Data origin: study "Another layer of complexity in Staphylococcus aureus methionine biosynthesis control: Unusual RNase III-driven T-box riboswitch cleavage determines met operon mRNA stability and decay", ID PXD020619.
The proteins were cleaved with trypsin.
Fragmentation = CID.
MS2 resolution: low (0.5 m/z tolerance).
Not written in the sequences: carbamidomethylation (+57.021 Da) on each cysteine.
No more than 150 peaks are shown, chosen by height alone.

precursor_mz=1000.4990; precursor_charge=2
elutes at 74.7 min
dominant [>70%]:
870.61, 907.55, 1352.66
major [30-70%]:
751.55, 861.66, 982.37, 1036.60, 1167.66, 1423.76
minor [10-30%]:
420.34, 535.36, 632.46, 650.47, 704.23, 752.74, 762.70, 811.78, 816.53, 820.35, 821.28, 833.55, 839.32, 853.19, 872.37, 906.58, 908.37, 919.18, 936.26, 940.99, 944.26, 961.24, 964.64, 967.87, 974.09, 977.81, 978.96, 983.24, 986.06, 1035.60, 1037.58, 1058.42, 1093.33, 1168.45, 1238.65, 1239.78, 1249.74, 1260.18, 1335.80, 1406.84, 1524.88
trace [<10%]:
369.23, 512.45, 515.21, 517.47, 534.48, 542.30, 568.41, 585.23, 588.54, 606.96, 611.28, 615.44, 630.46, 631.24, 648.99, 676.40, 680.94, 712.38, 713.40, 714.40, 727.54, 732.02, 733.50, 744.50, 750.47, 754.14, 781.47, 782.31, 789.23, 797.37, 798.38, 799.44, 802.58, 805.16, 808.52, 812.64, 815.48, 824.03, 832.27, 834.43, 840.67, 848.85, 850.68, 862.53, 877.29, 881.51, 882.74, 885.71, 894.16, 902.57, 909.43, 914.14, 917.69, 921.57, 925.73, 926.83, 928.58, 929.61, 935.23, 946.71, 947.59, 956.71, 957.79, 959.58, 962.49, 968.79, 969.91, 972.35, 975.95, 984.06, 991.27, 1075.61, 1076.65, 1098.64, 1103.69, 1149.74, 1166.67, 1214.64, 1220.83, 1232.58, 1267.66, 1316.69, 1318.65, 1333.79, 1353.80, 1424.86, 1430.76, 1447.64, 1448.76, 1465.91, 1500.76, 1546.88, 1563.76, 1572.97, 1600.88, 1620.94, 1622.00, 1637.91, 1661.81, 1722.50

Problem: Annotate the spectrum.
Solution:
mz,ion
420.34,y3+
517.47,y4-H2O+
535.36,y4+
630.46,b6-H2O+
631.24,b6-NH3+
632.46,y5-H2O+
650.47,y5+
712.38,y13++
733.50,y6-H2O+
744.50,b7-H2O+
751.55,y6+
752.74,y6+ isotope
815.48,b8-H2O+
816.53,b8-NH3+
833.55,b8+
834.43,b8+ isotope
850.68,y7+
861.66,y16-H2O++
870.61,y16++
907.55,y8+
908.37,y8+ isotope
944.26,y17++
947.59,b9-NH3+
964.64,b9+
1036.60,y9+
1037.58,y9+ isotope
1075.61,b10-H2O+
1149.74,y10-H2O+
1167.66,y10+
1232.58,b12-NH3+
1238.65,y11+
1239.78,y11+ isotope
1249.74,b12+
1333.79,b13-NH3+
1352.66,y12+
1353.80,y12+ isotope
1423.76,y13+
1424.86,y13+ isotope
1447.64,b14-H2O+
1448.76,b14-NH3+
1465.91,b14+
1524.88,y14+
1563.76,b15-NH3+
1620.94,y15-H2O+
1661.81,b16-H2O+

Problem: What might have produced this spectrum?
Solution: IFTNTANAMEGVTDDVK(+8.01)R(+10.01)
Match probability: 99%
Could also be: none found

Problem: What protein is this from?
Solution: Catalase (katA, Q9L4S1), residues 445 to 462; number of other genes with the same peptide: 3.

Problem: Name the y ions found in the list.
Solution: y3, y4, y5, y6, y7, y8, y9, y10, y11, y12, y13, y14, y16 and y17.

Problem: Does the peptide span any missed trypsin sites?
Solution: No site was missed.

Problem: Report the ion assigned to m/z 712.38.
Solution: You are looking at y13++ at m/z 712.38, which corresponds to the last 13 residues (ANAMEGVTDDVKR), charge 2+.